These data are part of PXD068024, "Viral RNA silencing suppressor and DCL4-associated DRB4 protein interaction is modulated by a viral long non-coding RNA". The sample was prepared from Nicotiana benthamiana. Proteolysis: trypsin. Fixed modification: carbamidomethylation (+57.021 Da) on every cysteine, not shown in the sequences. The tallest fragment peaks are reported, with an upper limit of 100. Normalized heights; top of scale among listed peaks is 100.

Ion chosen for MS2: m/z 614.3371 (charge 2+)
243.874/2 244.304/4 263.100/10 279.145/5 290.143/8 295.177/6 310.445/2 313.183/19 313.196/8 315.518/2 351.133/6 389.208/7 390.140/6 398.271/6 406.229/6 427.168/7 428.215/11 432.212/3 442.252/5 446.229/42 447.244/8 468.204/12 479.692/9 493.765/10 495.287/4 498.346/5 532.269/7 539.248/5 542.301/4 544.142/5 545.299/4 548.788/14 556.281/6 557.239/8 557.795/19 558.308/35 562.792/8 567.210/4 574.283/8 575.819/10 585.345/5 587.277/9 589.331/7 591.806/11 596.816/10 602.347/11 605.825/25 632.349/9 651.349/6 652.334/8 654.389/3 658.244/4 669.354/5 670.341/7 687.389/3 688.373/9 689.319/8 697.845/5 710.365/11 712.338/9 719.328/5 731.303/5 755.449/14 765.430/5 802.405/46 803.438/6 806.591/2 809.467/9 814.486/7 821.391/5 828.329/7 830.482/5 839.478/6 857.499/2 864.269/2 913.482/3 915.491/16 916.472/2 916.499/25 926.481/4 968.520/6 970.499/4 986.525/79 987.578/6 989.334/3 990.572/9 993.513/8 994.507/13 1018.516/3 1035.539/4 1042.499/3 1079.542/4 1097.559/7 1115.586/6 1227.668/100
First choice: IQALDQLGVDR
Certainty: 99%
Mods: none; Calculated monoisotopic mass: 1226.6619 Da; Precursor error: -1.8 ppm; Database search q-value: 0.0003; Neutral mass: 1226.660 Da; Order not shown by the fragments: D10-R11
Interpreted peaks: 290.143 (y2), 389.208 (y3), 446.229 (y4), 687.389 (y6), 802.405 (y7), 915.491 (y8), 986.525 (y9), 493.765 (y9++), 557.795 (y10++), 313.183 (b3), 669.354 (b6), 839.478 (b8), 542.301 (y5-NH3), 670.341 (y6-NH3), 968.520 (y9-H2O), 1097.559 (y10-NH3), 548.788 (y10-H2O++), 295.177 (b3-H2O), 651.349 (b6-H2O), 652.334 (b6-NH3), 1035.539 (b10-H2O), 605.825 (parent-NH3++), 1227.668 (parent), 428.215 (internal QALD)